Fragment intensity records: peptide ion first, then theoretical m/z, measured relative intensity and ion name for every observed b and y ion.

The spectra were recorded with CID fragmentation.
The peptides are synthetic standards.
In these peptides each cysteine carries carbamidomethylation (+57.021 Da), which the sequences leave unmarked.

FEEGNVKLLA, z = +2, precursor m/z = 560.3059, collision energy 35
203.139 105 y2
272.197 1 y5++
277.118 463 b2
316.223 52 y3
329.218 6 y6++
402.698 10 b7++
406.161 122 b3
422.250 21 y8++
444.318 329 y4
459.240 109 b8++
463.182 31 b4
486.772 26 y9++
515.782 999 b9++
543.386 120 y5
577.225 40 b5
657.429 62 y6
676.294 329 b6
714.451 275 y7
804.389 120 b7
843.493 741 y8
917.473 489 b8
972.536 21 y9
1030.557 91 b9

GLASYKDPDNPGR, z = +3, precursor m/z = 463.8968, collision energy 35
165.100 7 y3++
171.113 110 b2
175.119 3 y1
222.122 10 y4++
232.140 3 y2
242.150 65 b3
279.635 1 y5++
328.162 32 y6++
329.182 92 b4
329.193 92 y3
368.187 4 b7++
385.675 7 y7++
416.714 5 b8++
443.236 52 y4
449.723 49 y8++
474.227 25 b9++
492.245 10 b5
531.249 215 b10++
531.254 215 y9++
558.263 4 y5
574.770 451 y10++
579.775 4 b11++
608.286 1 b12++
610.289 999 y11++
620.340 2 b6
655.316 9 y6
735.367 13 b7
770.343 4 y7
832.420 1 b8
947.447 6 b9
1061.490 2 b10
1061.501 2 y9

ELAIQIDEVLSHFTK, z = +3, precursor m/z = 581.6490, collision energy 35
198.118 5 y3++
243.134 27 b2
248.160 3 y2
310.164 7 y5++
314.171 11 b3
366.706 12 y6++
395.229 8 y3
416.240 10 y7++
427.255 7 b4
532.288 7 y4
538.275 229 y9++
555.314 13 b5
619.320 16 y5
668.398 2 b6
674.859 2 b12++
715.388 999 y12++
732.404 16 y6
750.906 884 y13++
783.425 1 b7
798.917 3 b14++
807.448 7 y14++
831.472 4 y7
912.467 2 b8
960.515 3 y8
1011.536 1 b9
1075.542 5 y9
1188.626 1 y10

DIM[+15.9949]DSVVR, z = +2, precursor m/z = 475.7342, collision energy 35
175.119 104 y1
229.118 218 b2
274.187 138 y2
288.161 6 y5++
361.679 501 y6++
373.256 84 y3
376.154 152 b3
418.221 161 y7++
460.288 110 y4
491.181 52 b4
575.315 440 y5
578.213 62 b5
677.281 41 b6
722.350 999 y6
776.349 107 b7
835.434 1 y7

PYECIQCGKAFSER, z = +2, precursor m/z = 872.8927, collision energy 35
261.123 57 b2
304.162 22 y2
390.166 216 b3
391.194 271 y3
477.727 42 y8++
538.262 305 y4
541.756 18 y9++
550.197 246 b4
598.298 71 y10++
604.265 36 b10++
609.299 999 y5
663.281 145 b5
677.800 51 b11++
678.313 398 y11++
721.316 19 b12++
737.394 171 y6
742.835 147 y12++
785.837 50 b13++
791.339 147 b6
794.416 829 y7
951.370 73 b7
954.446 801 y8
1008.391 25 b8
1082.505 449 y9
1136.486 77 b9
1195.589 167 y10
1207.523 100 b10
1354.592 72 b11
1355.620 364 y11
1441.624 10 b12
1484.662 5 y12
1570.667 19 b13

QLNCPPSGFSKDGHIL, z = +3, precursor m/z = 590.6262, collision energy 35
191.626 1 y3++
220.137 1 y4++
242.150 14 b2
245.186 25 y2
341.698 6 y6++
356.193 108 b3
382.245 7 y3
385.214 26 y7++
439.266 25 y4
458.748 16 y8++
487.259 39 y9++
516.224 25 b4
530.775 94 y10++
554.293 32 y5
579.301 285 y11++
613.276 4 b5
627.828 999 y12++
666.306 14 b12++
682.388 17 y6
707.843 113 y13++
710.329 6 b6
763.346 72 b14++
764.864 240 y14++
769.420 36 y7
819.888 29 b15++
821.406 17 y15++
854.383 1 b8
916.489 7 y8
973.510 11 y9
1001.451 4 b9
1060.542 5 y10
1088.483 1 b10
1157.595 2 y11
1254.648 3 y12

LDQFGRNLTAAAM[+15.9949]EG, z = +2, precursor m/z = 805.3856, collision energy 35
229.118 2 b2
352.117 260 y3
357.177 34 b3
416.209 10 b7++
423.154 280 y4
494.192 313 y5
504.245 30 b4
523.275 9 b9++
525.256 4 y10++
561.267 28 b5
565.229 305 y6
594.312 21 b11++
627.301 25 y12++
629.831 91 b12++
666.276 300 y7
691.330 110 y13++
703.348 554 b13++
717.368 163 b6
748.844 59 y14++
767.870 999 b14++
779.360 61 y8
831.411 44 b7
893.403 56 y9
944.495 371 b8
1045.542 467 b9
1049.504 21 y10
1106.526 55 y11
1116.580 901 b10
1187.617 748 b11
1253.594 95 y12
1258.654 498 b12
1381.653 2 y13
1405.689 40 b13

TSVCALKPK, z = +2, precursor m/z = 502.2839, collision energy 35
147.113 12 y1
189.087 115 b2
243.176 57 y4++
244.166 537 y2
288.155 31 b3
358.710 108 y6++
372.261 391 y3
408.244 878 y7++
429.231 11 b8++
448.186 69 b4
451.760 233 y8++
485.345 245 y4
519.223 47 b5
556.382 473 y5
632.307 188 b6
716.412 999 y6
760.402 195 b7
815.481 343 y7
857.455 30 b8
902.513 21 y8

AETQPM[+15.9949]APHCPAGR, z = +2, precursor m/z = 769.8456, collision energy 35
232.140 10 y2
302.135 33 b3
303.178 14 y3
400.230 414 y4
430.193 37 b4
433.208 17 y8++
506.726 6 y9++
527.246 19 b5
555.253 749 y10++
560.261 230 y5
570.234 10 b10++
618.760 40 b11++
619.282 19 y11++
654.279 8 b12++
669.806 370 y12++
674.281 46 b6
697.320 60 y6
734.327 54 y13++
745.319 159 b7
794.373 747 y7
842.371 4 b8
865.410 211 y8
979.430 155 b9
1012.445 41 y9
1109.498 999 y10
1139.461 270 b10
1236.514 6 b11
1237.557 15 y11
1307.551 35 b12
1338.604 12 y12
1364.572 22 b13

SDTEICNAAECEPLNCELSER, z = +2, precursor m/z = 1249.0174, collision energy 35
391.194 31 y3
433.157 11 b4
504.278 38 y4
546.241 27 b5
623.790 5 y10++
633.320 34 y5
706.271 34 b6
768.327 4 y12++
793.351 126 y6
820.314 28 b7
839.364 10 y14++
891.351 120 b8
896.385 20 y15++
907.394 176 y7
962.388 61 b9
976.401 63 y16++
1020.478 29 y8
1032.943 84 y17++
1091.431 112 b10
1117.531 999 y9
1147.988 32 y19++
1205.501 49 y20++
1246.573 2 y10
1251.462 3 b11
1380.504 230 b12
1406.604 374 y11
1477.557 12 b13
1535.646 351 y12
1590.641 67 b14
1606.684 329 y13
1677.721 108 y14
1704.684 47 b15
1791.764 100 y15
1864.715 27 b16
1951.794 92 y16
1993.757 27 b17